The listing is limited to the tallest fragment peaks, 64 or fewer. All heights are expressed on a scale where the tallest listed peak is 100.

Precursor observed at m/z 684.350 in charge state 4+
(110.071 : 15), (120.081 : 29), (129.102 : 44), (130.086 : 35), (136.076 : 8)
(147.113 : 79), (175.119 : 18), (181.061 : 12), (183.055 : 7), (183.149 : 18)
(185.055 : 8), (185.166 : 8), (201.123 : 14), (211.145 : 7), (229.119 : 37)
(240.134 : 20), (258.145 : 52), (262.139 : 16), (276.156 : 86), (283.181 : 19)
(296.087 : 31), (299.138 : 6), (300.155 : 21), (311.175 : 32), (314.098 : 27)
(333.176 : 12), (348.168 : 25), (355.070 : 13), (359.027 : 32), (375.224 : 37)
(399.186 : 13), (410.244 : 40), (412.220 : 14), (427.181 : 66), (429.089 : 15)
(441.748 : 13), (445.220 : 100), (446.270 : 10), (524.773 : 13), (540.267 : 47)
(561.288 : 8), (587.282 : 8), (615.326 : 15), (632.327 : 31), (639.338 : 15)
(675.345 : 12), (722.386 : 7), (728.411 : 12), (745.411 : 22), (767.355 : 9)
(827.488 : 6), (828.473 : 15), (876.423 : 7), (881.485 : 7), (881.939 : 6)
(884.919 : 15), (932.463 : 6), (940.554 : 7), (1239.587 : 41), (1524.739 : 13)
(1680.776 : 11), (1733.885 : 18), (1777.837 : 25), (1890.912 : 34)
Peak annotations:
mz,ion
147.113,y1 +K
262.139,y2 +D
333.176,y3 +A
561.288,y5 +DL
632.327,y6 +A
745.411,y7 +L
884.919,y17^2
211.145,b2 +LP
412.220,b4 +SN
1890.912,b18
129.102,y1-18
130.086,y1-17
1680.776,y16-17
932.463,y18-18^2
722.386,b7-18
183.149,a2
299.138,int. PSN
300.155,int. LAD
Candidate peptides: {"LPSNIQSIIASQSSSPLEVLADLADK with a calcium ion in place of two protons (+37.947 Da); the site is not settled": 0.40}

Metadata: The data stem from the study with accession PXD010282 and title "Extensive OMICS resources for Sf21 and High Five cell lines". Species listed for the study: Spodoptera frugiperda and Trichoplusia ni. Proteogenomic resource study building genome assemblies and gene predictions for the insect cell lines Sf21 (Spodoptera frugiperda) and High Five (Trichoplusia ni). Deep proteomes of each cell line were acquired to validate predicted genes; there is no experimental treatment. Sample details: strain: Sf21; material: cells; extract: tryptic peptides, high pH reversed-phase prefractionated; method: MaxQuant Andromeda peak list, HCD FTMS. Cleaved with trypsin. Multiply charged fragments may be listed at their singly charged m/z, since the data were charge-deconvoluted.